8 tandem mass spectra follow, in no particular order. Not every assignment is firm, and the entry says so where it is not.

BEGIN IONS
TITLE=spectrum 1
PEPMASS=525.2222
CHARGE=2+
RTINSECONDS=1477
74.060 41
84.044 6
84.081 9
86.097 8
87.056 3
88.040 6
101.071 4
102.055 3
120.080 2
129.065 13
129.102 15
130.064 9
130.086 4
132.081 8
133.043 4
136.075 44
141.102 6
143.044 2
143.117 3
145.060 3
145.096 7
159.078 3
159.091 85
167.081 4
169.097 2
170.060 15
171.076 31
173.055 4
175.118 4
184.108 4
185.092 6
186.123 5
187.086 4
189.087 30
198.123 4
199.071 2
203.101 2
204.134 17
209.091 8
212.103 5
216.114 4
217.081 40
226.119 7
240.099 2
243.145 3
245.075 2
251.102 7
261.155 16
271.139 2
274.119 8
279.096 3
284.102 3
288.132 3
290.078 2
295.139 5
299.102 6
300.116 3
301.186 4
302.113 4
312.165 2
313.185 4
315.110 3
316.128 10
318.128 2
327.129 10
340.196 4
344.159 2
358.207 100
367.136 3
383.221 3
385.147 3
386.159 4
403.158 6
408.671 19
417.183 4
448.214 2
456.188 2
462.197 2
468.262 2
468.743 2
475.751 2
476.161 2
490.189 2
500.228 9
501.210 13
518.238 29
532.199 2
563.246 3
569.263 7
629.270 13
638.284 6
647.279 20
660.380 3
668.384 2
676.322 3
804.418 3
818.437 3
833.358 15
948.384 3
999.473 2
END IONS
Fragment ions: no assignments
Ranked matches: no confident match

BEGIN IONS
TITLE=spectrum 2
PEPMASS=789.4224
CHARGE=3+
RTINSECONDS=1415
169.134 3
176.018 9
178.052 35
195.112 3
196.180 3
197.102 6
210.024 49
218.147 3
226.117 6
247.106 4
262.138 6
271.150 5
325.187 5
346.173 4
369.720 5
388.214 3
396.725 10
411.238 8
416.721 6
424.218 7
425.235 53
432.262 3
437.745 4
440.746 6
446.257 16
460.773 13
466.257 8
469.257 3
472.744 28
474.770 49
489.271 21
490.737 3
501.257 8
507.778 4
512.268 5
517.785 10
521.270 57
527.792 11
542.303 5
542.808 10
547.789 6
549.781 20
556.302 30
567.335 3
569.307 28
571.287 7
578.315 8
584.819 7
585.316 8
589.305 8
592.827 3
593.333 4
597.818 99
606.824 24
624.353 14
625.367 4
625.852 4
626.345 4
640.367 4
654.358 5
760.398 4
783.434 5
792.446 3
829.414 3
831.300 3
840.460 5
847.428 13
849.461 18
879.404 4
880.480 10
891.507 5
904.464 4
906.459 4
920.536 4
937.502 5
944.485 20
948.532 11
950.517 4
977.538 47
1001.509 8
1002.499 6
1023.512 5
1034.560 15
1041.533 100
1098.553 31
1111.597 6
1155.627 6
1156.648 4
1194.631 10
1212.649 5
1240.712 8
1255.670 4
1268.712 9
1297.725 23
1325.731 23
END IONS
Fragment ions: 218.147 y2, 847.428 y7, 424.218 y7++, 944.485 y8, 472.744 y8++, 1041.533 y9, 521.270 y9++, 1255.670 y11, 624.353 b5, 849.461 b7, 425.235 b7++, 948.532 b8, 474.770 b8++, 1111.597 b9, 556.302 b9++, 1212.649 b10, 606.824 b10++, 1325.731 b11, 937.502 b16++, 829.414 y7-H2O, 440.746 y8-CH4SO++, 977.538 y9-CH4SO, 1023.512 y9-H2O, 512.268 y9-H2O++, 569.307 y10-NH3++, 197.102 b2-NH3, 416.721 b7-NH3++, 466.257 b8-NH3++, 547.789 b9-NH3++, 1194.631 b10-H2O, 597.818 b10-H2O++, 654.358 b11-H2O++, 920.536 a8, 1297.725 a11, 783.434 prec-H2O+++, 195.112 internal PP, 325.187 internal PQV
Ranked matches:
- GRPK[+114.0317]APQVYTIPPPKEQM[+15.9949]AK: 85%

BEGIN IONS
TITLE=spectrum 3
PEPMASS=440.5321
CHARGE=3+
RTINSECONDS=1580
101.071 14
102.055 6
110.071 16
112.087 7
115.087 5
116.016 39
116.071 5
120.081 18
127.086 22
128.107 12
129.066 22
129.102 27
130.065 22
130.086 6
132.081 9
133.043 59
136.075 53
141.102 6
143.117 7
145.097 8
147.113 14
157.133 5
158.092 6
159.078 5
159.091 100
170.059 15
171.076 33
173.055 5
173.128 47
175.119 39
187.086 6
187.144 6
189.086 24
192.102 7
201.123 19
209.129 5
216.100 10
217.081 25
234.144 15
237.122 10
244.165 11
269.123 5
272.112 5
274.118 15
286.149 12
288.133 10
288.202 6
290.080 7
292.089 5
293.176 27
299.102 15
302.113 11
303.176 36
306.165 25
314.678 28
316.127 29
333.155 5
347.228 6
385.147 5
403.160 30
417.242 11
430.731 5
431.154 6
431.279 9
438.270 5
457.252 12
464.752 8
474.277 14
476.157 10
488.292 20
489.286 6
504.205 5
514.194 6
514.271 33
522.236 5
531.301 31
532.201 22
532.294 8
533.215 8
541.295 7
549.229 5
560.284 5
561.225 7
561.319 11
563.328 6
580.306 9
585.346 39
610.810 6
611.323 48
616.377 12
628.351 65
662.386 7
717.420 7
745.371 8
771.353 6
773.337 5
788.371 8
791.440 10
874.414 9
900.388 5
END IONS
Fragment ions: 175.119 y1, 303.176 y2, 474.277 y3, 531.301 y4, 628.351 y5, 314.678 y5++, 217.081 b2, 403.160 b3, 532.201 b4, 158.092 y1-NH3, 286.149 y2-NH3, 457.252 y3-NH3, 514.271 y4-NH3, 611.323 y5-NH3, 306.165 y5-NH3++, 771.353 y6-NH3, 900.388 y7-NH3, 385.147 b3-H2O, 514.194 b4-H2O, 189.086 a2, 504.205 a4, 431.154 internal DWE, 476.157 internal WEC[+57.0215], 101.071 immonium Q, 102.055 immonium E, 112.087 immonium R-NH3, 133.043 immonium C(cam), 159.091 immonium W
Ranked matches:
- TDWEC[+57.0215]PGK[+43.0058]QR: 90%

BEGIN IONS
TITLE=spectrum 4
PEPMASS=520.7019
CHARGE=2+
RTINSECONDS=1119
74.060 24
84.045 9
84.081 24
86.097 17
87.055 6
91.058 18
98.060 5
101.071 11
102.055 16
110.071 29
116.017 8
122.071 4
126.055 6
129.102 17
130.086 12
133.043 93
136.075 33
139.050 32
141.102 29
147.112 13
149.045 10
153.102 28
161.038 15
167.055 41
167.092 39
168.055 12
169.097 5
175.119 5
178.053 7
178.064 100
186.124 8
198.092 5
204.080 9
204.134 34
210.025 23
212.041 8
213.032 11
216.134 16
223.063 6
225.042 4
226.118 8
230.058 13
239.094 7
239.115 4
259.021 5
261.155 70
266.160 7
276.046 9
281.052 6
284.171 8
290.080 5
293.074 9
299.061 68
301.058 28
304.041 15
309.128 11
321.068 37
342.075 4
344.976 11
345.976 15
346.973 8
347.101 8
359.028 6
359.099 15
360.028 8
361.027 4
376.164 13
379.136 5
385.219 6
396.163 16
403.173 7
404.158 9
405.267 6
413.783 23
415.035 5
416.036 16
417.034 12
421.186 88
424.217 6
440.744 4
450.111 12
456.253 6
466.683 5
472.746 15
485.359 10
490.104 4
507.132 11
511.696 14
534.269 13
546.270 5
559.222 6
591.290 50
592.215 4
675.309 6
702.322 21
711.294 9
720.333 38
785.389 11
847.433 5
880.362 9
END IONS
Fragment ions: no assignments
Ranked matches: unknown

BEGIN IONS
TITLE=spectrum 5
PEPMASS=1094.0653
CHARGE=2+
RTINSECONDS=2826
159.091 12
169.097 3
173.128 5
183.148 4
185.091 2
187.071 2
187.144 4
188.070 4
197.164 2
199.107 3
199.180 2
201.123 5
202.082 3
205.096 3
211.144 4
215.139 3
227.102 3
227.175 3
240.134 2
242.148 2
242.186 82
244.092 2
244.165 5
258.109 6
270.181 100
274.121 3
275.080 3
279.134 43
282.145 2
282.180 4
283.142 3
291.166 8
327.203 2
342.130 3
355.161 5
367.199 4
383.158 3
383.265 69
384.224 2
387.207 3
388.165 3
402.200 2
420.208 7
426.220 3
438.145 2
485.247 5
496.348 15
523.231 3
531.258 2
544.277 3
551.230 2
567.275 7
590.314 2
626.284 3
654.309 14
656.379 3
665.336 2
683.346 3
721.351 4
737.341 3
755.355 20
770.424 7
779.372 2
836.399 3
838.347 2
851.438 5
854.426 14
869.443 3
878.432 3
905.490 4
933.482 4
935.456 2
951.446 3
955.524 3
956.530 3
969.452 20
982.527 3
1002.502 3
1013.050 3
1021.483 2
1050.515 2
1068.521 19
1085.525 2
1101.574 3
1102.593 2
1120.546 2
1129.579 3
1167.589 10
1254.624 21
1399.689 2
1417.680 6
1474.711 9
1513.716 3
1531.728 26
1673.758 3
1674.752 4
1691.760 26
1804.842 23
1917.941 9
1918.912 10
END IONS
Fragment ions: 291.166 y3, 420.208 y4, 567.275 y5, 654.309 y6, 755.355 y7, 854.426 y8, 969.452 y9, 1068.521 y10, 1167.589 y11, 1254.624 y12, 1417.680 y13, 1474.711 y14, 1531.728 y15, 1691.760 y16, 1804.842 y17, 1917.941 y18, 270.181 b2, 383.265 b3, 496.348 b4, 656.379 b5, 770.424 b7, 933.482 b8, 402.200 y4-H2O, 737.341 y7-H2O, 951.446 y9-H2O, 1050.515 y10-H2O, 1513.716 y15-H2O, 1673.758 y16-H2O, 1002.502 b9-H2O, 1101.574 b10-H2O, 242.186 a2, 905.490 a8, 173.128 internal VT-CO, 187.071 internal EG, 199.180 internal LI-CO, 201.123 internal VT, 227.175 internal LI, 274.121 internal LC[+57.0215], 275.080 internal C[+57.0215]GG, 387.207 internal ILC[+57.0215], 388.165 internal LC[+57.0215]GG, 438.145 internal C[+57.0215]GGY, 1674.752 y16-H2O isotope
Ranked matches:
- [+57.0215]-VLILC[+57.0215]GGYSVVDVTSFEGSK: 40%

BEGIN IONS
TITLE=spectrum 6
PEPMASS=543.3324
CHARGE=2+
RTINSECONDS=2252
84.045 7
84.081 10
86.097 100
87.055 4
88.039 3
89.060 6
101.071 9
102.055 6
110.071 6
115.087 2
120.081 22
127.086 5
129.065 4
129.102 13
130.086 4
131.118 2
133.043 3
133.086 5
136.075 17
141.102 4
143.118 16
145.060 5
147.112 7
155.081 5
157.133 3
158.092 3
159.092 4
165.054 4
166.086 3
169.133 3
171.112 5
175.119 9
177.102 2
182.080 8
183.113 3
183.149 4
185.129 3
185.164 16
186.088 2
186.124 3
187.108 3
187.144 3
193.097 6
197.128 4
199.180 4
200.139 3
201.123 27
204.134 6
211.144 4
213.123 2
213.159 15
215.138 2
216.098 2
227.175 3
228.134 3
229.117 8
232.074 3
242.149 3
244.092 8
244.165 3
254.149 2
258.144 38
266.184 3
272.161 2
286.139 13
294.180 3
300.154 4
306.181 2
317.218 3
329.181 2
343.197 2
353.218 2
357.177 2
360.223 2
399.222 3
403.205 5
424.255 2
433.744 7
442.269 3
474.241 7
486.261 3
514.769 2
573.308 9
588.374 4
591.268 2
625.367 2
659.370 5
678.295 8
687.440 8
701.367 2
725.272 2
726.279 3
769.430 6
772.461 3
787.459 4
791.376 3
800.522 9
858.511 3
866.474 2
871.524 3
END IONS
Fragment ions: 147.112 y1, 317.218 y3, 588.374 y6, 687.440 y7, 800.522 y8, 286.139 b2, 399.222 b3, 129.102 y1-H2O, 130.086 y1-NH3, 145.060 a1, 258.144 a2, 254.149 internal VAT-H2O, 272.161 internal VAT, 343.197 internal ATVA, 84.081 immonium K-NH3, 86.097 immonium L/I, 88.039 immonium D
Ranked matches:
- [+57.0215]-DLIVATVAVK: 40%
- D[+57.0215]LIVATVAVK: 5%
Same sequence; the site is what is uncertain.

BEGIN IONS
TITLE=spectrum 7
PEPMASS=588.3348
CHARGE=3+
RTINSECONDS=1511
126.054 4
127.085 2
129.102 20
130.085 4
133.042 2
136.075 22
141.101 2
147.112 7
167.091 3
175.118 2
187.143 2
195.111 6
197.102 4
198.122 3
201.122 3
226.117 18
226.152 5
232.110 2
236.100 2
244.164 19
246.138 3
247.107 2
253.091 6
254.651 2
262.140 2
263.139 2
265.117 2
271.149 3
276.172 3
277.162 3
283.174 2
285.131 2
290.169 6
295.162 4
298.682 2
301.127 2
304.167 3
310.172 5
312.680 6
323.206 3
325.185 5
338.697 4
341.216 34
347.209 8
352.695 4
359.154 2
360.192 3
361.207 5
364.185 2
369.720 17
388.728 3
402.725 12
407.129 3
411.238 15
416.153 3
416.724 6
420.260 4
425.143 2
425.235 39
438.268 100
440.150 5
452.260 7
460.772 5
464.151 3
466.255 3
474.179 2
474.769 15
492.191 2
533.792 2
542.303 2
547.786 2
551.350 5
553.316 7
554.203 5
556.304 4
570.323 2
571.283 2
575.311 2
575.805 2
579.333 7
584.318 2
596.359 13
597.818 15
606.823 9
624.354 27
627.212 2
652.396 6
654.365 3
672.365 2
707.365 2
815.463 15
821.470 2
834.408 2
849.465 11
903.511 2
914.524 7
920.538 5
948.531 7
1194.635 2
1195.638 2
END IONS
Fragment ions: 147.112 y1, 244.164 y2, 341.216 y3, 438.268 y4, 551.350 y5, 652.396 y6, 815.463 y7, 914.524 y8, 570.323 y10++, 553.316 b4, 277.162 b4++, 624.354 b5, 312.680 b5++, 361.207 b6++, 849.465 b7, 425.235 b7++, 948.531 b8, 474.769 b8++, 556.304 b9++, 606.823 b10++, 129.102 y1-H2O, 130.085 y1-NH3, 323.206 y3-H2O, 420.260 y4-H2O, 197.102 b2-NH3, 304.167 b5-NH3++, 352.695 b6-NH3++, 416.724 b7-NH3++, 466.255 b8-NH3++, 547.786 b9-NH3++, 1194.635 b10-H2O, 597.818 b10-H2O++, 654.365 b11-H2O++, 821.470 a7, 920.538 a8, 195.111 internal PP, 198.122 internal PQ-CO, 226.117 internal PQ, 247.107 internal YT-H2O, 263.139 internal VY, 265.117 internal YT, 325.185 internal PQV, 364.185 internal VYT, 136.075 immonium Y, 1195.638 b10-H2O isotope
Ranked matches:
- GRPK[+114.0317]APQVYTIPPPK: 85%

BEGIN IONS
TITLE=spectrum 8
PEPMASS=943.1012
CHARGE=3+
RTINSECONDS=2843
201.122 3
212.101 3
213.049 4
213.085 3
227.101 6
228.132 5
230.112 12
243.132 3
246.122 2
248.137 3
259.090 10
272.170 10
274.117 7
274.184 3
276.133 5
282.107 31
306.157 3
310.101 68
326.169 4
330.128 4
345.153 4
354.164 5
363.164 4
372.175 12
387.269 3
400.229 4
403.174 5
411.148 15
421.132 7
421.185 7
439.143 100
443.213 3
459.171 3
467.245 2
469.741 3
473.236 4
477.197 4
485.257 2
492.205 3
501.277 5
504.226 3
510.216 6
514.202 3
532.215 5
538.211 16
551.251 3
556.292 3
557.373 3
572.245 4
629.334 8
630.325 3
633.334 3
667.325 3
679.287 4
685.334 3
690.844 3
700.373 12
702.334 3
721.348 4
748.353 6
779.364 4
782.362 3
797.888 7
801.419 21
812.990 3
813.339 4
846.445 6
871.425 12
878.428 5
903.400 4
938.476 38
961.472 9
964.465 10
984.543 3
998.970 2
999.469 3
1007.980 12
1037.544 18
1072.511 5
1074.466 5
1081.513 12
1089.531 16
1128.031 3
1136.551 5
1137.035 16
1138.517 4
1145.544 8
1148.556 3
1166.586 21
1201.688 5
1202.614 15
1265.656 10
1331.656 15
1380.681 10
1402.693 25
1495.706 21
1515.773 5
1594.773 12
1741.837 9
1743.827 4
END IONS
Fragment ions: 272.170 y2, 400.229 y3, 501.277 y4, 629.334 y5, 700.373 y6, 801.419 y7, 938.476 y8, 469.741 y8++, 1037.544 y9, 1166.586 y10, 1265.656 y11, 633.334 y11++, 1380.681 y12, 690.844 y12++, 1495.706 y13, 748.353 y13++, 1594.773 y14, 797.888 y14++, 1741.837 y15, 871.425 y15++, 964.465 y16++, 1007.980 y17++, 1081.513 y18++, 1145.544 y19++, 213.049 b2, 310.101 b3, 439.143 b4, 538.211 b5, 813.339 b7, 998.970 y17-H2O++, 999.469 y17-NH3++, 1072.511 y18-H2O++, 1137.035 y19-NH3++, 421.132 b4-H2O, 282.107 a3, 411.148 a4, 510.216 a5, 212.101 internal QT-H2O, 213.085 internal DP, 227.101 internal PE, 228.132 internal VQ, 230.112 internal QT, 246.122 internal SW-CO, 248.137 internal QF-CO, 274.117 internal SW, 276.133 internal QF, 326.169 internal PEV, 330.128 internal VDD, 345.153 internal QFS-H2O, 363.164 internal QFS, 403.174 internal FSW-H2O, 421.185 internal FSW, 443.213 internal DVEV, 459.171 internal DDVE, 477.197 internal FVDD
Ranked matches:
- D[-18.0106]DPEVQFSWFVDDVEVHTAQTQPR: 35%
- DD[-18.0106]PEVQFSWFVDDVEVHTAQTQPR: 35%
- DDPE[-18.0106]VQFSWFVDDVEVHTAQTQPR: 15%
Same sequence; the site is what is uncertain.

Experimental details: Peptides were generated by digestion with trypsin. Recorded with HCD fragmentation (instrument: Q Exactive).